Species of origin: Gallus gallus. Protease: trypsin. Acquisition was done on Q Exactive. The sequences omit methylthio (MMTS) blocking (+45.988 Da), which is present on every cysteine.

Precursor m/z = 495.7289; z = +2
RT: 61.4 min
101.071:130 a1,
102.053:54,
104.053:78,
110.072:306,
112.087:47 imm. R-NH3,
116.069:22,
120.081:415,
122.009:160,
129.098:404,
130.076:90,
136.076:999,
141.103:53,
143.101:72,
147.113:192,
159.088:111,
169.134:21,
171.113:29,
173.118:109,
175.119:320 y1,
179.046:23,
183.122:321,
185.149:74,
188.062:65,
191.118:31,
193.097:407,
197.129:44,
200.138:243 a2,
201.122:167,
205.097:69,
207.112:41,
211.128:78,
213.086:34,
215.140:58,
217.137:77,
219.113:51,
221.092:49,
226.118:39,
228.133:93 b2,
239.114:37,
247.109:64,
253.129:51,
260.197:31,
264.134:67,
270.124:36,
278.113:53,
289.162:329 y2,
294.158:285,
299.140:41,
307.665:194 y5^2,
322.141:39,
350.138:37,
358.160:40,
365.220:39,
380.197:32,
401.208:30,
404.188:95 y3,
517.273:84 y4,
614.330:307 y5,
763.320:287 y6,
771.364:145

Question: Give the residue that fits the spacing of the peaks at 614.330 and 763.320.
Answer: Gap 148.990: cysteine (C) with methylthio (MMTS) blocking, residue mass 148.997.

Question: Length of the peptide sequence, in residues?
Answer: Number of residues: 8.

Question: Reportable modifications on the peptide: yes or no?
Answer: No reportable modification.

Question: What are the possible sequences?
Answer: QVCPLDNR - 0.99

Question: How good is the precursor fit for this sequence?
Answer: The theoretical m/z is 495.7284, which gives an error of +1.0 ppm.

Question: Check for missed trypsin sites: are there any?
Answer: Missed sites: 0.